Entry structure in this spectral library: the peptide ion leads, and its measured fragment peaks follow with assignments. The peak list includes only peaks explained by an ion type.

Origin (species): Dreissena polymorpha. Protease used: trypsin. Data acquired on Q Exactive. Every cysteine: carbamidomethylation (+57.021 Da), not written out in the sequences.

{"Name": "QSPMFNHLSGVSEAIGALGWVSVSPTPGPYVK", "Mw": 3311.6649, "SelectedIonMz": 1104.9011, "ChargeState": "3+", "mz": [242.150,244.108,288.119,313.188,415.200,506.299,514.268,591.276,660.373,698.823,707.828,734.338,734.838,743.339,761.425,819.393,819.891,825.336,828.398,840.464,854.913,858.474,863.917,945.507,955.451,1025.447,1042.484,1044.575,1082.482,1131.607,1175.591,1181.546,1198.569,1230.676,1397.631,1414.655,1416.751,1468.663,1473.779,1485.687,1581.746,1586.865,1598.767,1709.815,1714.921,1726.818], "intensity": [6,6,11,7,8,12,16,6,100,8,6,11,13,14,6,6,10,6,11,6,7,46,8,62,7,7,6,19,6,68,7,20,12,36,8,5,17,13,40,9,8,7,7,5,8,6], "label": ["internal AIG","internal GW","internal SEA","internal AIGA","internal PGPY","y4","internal PGPYV","b11-NH3 2+","y6","b13-H2O 2+","b13 2+","b14-H2O 2+","b14-NH3 2+","b14 2+","y7","b16-H2O 2+","b16-NH3 2+","b7-NH3","b16 2+","y8-H2O","b17-H2O 2+","y8","b17 2+","y9","b8","b9-NH3","b9","y10","b10-NH3","y11","b23-H2O 2+","b11-NH3","b11","y12","b13-NH3","b13","y13","b14-NH3","y14","b14","b15-NH3","y15","b15","b17-NH3","y17","b17"]}
Confidence: firm

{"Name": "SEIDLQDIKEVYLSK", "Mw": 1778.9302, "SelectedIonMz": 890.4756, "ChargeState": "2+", "mz": [129.102,130.086,136.076,147.113,189.086,201.123,216.135,217.082,229.119,234.144,242.149,330.168,347.228,357.175,427.184,445.192,472.205,510.291,558.277,586.290,609.359,668.377,720.390,725.894,738.409,782.428,866.507,914.457,979.586,1094.604,1171.588,1205.632,1222.652,1270.652,1271.652,1335.738,1433.713,1450.779], "intensity": [70,21,52,37,30,14,13,100,21,65,7,13,21,14,16,54,7,24,16,7,14,15,7,17,12,17,24,6,19,34,16,22,29,13,13,15,16,24], "label": ["y1-H2O","y1-NH3","Imm-Y","y1","a2","internal LS","y2-H2O","b2","internal ID","y2","internal LQ","b3","y3","internal DLQ","b4-H2O","b4","internal DLQD","y4","b5","b10 2+","y5","y11 2+","y6-H2O","y12 2+","y6","y13 2+","y7","b8","y8","y9","b10","y10-NH3","y10","b11","b11 M+1","y11","b12","y12"]}
Confidence: firm

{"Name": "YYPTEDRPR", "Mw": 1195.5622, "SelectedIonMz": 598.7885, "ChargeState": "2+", "mz": [112.087,136.076,171.113,175.119,199.108,254.161,272.175,299.139,327.135,387.198,411.246,426.720,427.213,428.274,435.725,443.176,508.738,517.256,526.268,543.298,589.779,655.316,756.366,773.388,852.429,853.416,870.442], "intensity": [4,72,4,10,5,5,11,52,7,2,2,5,14,22,100,16,1,18,2,2,1,4,8,5,4,18,35], "label": ["Imm-R-NH3","Imm-Y","internal PT-CO","y1","internal PT","y2-H2O","y2","a2","b2","y6 2+","y3-NH3","y7-H2O 2+","y7-NH3 2+","y3","y7 2+","internal PTED","y8-NH3 2+","y8 2+","y4-NH3","y4","precursor-H2O 2+","y5-NH3","y6-NH3","y6","y7-H2O","y7-NH3","y7"]}
Confidence: firm